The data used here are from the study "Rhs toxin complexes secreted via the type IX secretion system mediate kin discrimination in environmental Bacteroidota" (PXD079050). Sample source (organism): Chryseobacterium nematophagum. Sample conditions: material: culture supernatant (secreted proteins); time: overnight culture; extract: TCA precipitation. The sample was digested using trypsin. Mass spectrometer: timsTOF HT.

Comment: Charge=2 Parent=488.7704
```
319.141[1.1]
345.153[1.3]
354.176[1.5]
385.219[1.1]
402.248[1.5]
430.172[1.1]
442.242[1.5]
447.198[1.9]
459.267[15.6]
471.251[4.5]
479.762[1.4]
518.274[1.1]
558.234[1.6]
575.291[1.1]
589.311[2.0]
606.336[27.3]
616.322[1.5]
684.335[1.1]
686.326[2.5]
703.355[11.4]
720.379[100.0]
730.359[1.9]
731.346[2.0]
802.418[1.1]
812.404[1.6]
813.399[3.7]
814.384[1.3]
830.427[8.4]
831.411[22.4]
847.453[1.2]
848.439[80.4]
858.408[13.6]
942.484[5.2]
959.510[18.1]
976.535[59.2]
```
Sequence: KQNFGQVR (99%)
Mods: none
Theoretical neutral mass: 975.5250 Da
Error: +1.3 ppm
Explained intensity: 83%
Cleavages seen: 7 of 7
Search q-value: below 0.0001
Measured neutral mass: 975.526 Da
Order taken from the database: none
Fragment annotation: 319.141 (internal NFG), 354.176 (b3-NH3), 385.219 (y3-NH3), 402.248 (y3), 442.242 (y4-NH3), 447.198 (internal QNFG), 459.267 (y4), 479.762 (precursor-H2O++), 518.274 (b4), 575.291 (b5), 589.311 (y5-NH3), 606.336 (y5), 686.326 (b6-NH3), 703.355 (b6), 720.379 (y6), 802.418 (b7), 831.411 (y7-NH3), 848.439 (y7), 976.535 (precursor)